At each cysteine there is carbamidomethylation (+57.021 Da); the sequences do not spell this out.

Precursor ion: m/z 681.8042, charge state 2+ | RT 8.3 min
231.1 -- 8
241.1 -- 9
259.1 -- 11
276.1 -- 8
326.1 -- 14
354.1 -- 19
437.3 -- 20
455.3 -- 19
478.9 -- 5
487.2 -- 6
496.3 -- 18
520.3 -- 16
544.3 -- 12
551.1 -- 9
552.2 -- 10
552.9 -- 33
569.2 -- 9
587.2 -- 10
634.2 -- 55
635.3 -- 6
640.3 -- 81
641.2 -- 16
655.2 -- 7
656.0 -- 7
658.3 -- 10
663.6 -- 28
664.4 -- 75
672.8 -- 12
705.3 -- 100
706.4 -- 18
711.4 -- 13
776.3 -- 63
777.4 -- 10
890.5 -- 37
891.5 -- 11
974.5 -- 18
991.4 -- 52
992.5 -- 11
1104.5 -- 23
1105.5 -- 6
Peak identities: {"276.1": "y2 +EK", "520.3": "y4 +DE", "634.2": "y5 +N", "705.3": "y6 +A", "776.3": "y7 +A", "890.5": "y8 +N", "991.4": "y9 +T", "496.3": "y9 2+", "1104.5": "y10 +I", "552.9": "y10 2+", "259.1": "b2 +EE", "587.2": "b5 +ITN", "658.3": "b6 +A", "974.5": "y9-NH3", "487.2": "y9-H2O 2+", "241.1": "b2-H2O", "354.1": "b3-H2O", "455.3": "b4-H2O", "569.2": "b5-H2O", "640.3": "b6-H2O", "711.4": "b7-H2O", "231.1": "a2", "672.8": "p-H2O 2+", "635.3": "y5 isotope", "706.4": "y6 isotope", "777.4": "y7 isotope", "891.5": "y8 isotope", "992.5": "y9 isotope", "1105.5": "y10 isotope"}
Top hit: EEITNAANDEEK
Confidence: 0.99
Modifications: none
Calculated monoisotopic mass: 1361.5947 Da
Mass error: -0.6 ppm
Taxon: Trypanosoma brucei
Order not fixed by the main ion series: D9-E10, E11-K12

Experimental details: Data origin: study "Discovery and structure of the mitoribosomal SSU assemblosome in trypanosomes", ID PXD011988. The sample under study is from Trypanosoma brucei brucei TREU927. Sample details: strain: TREU927; material: affinity-purified mitoribosomal small subunit assembly intermediate. The peptides result from digestion with trypsin. The instrument used was LTQ Orbitrap Elite. Low-resolution MS/MS; allow 0.5 m/z on fragment masses.